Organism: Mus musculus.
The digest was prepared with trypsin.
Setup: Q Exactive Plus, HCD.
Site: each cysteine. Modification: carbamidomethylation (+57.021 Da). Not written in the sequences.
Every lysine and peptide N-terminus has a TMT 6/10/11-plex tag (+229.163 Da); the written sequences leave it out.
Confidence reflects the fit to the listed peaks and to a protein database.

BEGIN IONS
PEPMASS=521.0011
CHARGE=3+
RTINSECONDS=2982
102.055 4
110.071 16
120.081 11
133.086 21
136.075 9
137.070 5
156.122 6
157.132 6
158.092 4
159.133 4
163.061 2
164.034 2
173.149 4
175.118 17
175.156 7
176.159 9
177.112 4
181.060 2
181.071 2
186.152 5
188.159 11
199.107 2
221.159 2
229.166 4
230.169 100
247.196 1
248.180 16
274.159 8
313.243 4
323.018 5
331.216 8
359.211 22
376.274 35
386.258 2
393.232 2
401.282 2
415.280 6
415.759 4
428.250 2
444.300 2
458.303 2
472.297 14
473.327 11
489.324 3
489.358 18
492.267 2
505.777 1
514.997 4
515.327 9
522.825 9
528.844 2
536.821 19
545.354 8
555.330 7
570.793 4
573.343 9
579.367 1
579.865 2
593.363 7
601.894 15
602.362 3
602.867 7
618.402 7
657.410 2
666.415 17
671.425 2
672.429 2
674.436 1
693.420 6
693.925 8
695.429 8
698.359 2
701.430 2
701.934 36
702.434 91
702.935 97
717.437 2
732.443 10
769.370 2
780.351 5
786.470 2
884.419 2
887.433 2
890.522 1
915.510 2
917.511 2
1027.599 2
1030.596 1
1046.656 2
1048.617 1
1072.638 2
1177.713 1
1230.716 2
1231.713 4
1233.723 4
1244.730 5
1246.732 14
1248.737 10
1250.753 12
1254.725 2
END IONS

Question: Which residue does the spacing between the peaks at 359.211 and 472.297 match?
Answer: Spacing 113.086 -> leucine or isoleucine (L/I), residue mass 113.084.

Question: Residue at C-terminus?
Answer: Lysine, symbol K.

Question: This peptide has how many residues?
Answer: Length: 7 residues.

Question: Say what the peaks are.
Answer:
376.27 → y1 +K
489.36 → y2 +I
618.40 → y3 +E
732.44 → y4 +N
545.35 → y5++ +K
601.89 → y6++ +L
359.21 → b1 +E
472.30 → b2 +L
415.28 → b3++ +K
1072.64 → b5 +NE
536.82 → b5++
593.36 → b6++ +I
331.22 → a1
444.30 → a2
515.00 → precursor-H2O+++
515.33 → precursor-NH3+++
102.06 → imm(E)
230.17 → whole tag

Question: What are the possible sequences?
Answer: ELKNEIK
Probability: 0.99
Lower-ranked matches: none close

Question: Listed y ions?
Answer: y1, y2, y3, y4, y5 and y6.

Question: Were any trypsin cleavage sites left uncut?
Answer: 1 (after K3).